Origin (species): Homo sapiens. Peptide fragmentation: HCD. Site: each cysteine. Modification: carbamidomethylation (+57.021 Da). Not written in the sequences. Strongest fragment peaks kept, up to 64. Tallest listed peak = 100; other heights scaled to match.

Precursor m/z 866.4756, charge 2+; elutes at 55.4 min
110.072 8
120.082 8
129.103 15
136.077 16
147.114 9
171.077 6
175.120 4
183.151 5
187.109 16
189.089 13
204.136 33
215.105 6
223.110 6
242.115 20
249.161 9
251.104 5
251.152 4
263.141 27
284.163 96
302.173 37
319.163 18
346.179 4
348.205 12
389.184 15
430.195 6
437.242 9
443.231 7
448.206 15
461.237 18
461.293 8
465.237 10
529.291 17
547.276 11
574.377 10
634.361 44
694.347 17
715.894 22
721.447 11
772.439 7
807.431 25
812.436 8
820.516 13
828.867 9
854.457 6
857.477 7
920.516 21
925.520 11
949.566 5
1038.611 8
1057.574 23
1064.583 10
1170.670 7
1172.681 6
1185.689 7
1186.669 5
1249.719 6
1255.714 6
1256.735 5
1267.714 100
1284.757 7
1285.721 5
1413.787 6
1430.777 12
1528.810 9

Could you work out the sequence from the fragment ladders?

Precursor: m/z 866.4756; charge: 2+; neutral mass: 1730.937 Da.

Starting from water plus a proton (19.018), the y series reads from the C-terminus:
y1 147.114: +128.096 = K
y2 204.136: +57.022 = G
y3 319.163: +115.027 = D
y4 448.206: +129.043 = E
y5 547.276: +99.070 = V
y6 694.347: +147.071 = F
y7 807.431: +113.084 = L/I
y8 920.516: +113.085 = L/I
y9 1057.574: +137.058 = H
y10 1170.670: +113.096 = L/I
y11 1267.714: +97.044 = P
y12 1430.777: +163.063 = Y
Taking the last y ion from MH+ leaves 301.17 = residues not identified by this step

b ladder from the N-terminus, baseline proton = 1.007:
b2 189.089: +188.082 = possibly G + M, or S + T
b3 302.173: +113.084 = L/I
b4 465.237: +163.064 = Y
b 812.436: +347.199 = residues not identified by this step
b 925.520: +113.084 = L/I
b 1038.611: +113.091 = L/I
b 1413.787: +375.176 = residues not identified by this step
b 1528.810: +115.023 = D
The last b ion falls 185.12 short of MH+ minus water, which corresponds to possibly G + K

These singly charged ions give only part of the sequence: [188.082]LYPLHLLFVEDGK. Each L may be isoleucine.

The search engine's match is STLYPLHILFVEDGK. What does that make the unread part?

Gap 188.082 -> ST (188.080)
Its calculated mass is 1730.924 Da, and the precursor gives 1730.937.

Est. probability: 0.99
Assigned peaks:
147.114,y1
204.136,y2
319.163,y3
448.206,y4
547.276,y5
694.347,y6
807.431,y7
920.516,y8
1057.574,y9
529.291,y9++
1170.670,y10
1267.714,y11
634.361,y11++
1430.777,y12
715.894,y12++
772.439,y13++
189.089,b2
302.173,b3
465.237,b4
812.436,b7
925.520,b8
1038.611,b9
1413.787,b12
1528.810,b13
129.103,y1-H2O
187.109,y2-NH3
430.195,y4-H2O
171.077,b2-H2O
284.163,b3-H2O
437.242,a4
857.477,precursor-H2O++
251.152,internal-LH
348.205,internal-PLH
461.293,internal-PLHI
574.377,internal-PLHIL
721.447,internal-PLHILF
110.072,Imm-H
120.082,Imm-F
136.077,Imm-Y